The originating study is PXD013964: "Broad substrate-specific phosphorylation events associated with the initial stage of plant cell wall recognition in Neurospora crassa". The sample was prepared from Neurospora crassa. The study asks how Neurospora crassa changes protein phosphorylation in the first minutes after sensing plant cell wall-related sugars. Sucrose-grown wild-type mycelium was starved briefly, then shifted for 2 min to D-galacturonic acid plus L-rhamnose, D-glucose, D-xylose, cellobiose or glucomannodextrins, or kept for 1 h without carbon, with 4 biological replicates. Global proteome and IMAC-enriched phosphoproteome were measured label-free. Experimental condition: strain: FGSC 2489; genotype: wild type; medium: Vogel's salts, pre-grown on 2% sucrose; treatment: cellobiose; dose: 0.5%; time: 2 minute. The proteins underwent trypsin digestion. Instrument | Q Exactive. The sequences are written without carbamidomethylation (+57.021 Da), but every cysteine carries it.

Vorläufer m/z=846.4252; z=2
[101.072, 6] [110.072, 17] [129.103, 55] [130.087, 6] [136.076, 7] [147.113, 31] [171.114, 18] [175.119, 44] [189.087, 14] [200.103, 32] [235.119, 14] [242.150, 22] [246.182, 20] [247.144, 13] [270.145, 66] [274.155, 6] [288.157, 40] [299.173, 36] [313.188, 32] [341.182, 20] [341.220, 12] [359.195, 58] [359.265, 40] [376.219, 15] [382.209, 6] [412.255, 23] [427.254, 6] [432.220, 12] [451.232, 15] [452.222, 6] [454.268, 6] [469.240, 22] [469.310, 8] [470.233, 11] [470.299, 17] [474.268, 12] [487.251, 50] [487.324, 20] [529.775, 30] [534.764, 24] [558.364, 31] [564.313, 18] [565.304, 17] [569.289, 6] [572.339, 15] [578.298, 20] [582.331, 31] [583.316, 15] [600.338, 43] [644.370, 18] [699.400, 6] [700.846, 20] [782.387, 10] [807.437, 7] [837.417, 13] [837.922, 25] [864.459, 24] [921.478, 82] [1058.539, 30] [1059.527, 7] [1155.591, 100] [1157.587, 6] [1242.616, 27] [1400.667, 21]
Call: KYGTSPHGGYGLGLER
Estimated probability: 99%
Molecular formula: C75H114N22O23
Error: -4.1 ppm
Intensity explained: 35%
Cleavages seen: 11 of 15
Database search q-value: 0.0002
Source protein: asparagine--tRNA ligase (NCU06457, Q7RYW2)
Measured neutral mass: 1690.836 Da
Residues whose order the peaks leave open: G3-T4, G11-L12, G13-E15
Peak annotations: 110.072: imm. H, 136.076: imm. Y, 175.119: y1+, 274.155: b2-H2O+, 341.220: internal GLGL, 432.220: b4-H2O+, 474.268: y4+, 529.775: y10++, 569.289: y11-H2O++, 578.298: y11++, 644.370: y6+, 700.846: y14++, 782.387: y15++, 807.437: y7+, 837.417: p-H2O++, 837.922: p-NH3++, 864.459: y8+, 921.478: y9+, 1058.539: y10+, 1155.591: y11+, 1242.616: y12+